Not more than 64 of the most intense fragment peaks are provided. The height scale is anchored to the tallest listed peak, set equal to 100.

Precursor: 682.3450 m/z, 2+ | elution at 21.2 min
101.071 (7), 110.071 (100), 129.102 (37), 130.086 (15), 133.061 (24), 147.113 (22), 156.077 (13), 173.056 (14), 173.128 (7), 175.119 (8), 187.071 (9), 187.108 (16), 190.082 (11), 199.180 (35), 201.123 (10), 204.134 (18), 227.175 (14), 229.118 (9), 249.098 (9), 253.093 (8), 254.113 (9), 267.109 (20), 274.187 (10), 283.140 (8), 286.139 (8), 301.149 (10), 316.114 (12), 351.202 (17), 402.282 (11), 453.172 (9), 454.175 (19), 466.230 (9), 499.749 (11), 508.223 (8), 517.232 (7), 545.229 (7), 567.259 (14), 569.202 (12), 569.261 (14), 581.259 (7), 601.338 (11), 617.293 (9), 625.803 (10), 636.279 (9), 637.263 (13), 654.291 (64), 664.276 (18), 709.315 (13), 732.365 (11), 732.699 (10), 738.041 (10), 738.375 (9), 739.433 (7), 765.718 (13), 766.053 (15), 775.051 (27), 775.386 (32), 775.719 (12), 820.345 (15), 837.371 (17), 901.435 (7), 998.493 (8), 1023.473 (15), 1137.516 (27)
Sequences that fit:
- ILNK[Carboxymethyl]QQDDFGK | medium
Observed mass: 1362.675 Da
Labelled peaks:
imm. Q	101.071
y1-H2O	129.102
y1-NH3	130.086
y1	147.113
y2-NH3	187.108
a2	199.180
y2	204.134
b2	227.175
y3	351.202
y4	466.230
y9++	569.261
y5	581.259
y10-NH3++	617.293
y10++	625.803
y6	709.315
y7-NH3	820.345
y7	837.371
y8	1023.473
y9	1137.516

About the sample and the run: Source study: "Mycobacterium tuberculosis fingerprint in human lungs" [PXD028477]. The study's record names Homo sapiens and Mycobacterium tuberculosis H37Rv. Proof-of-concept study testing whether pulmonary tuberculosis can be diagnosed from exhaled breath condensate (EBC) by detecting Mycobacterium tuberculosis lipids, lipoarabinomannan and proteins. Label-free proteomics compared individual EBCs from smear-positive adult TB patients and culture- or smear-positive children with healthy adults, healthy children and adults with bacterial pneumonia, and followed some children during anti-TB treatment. Recorded for this sample: material: exhaled breath condensate; extract: total protein, trypsin digest. The enzyme used for digestion was trypsin. The data come from Q Exactive HF-X.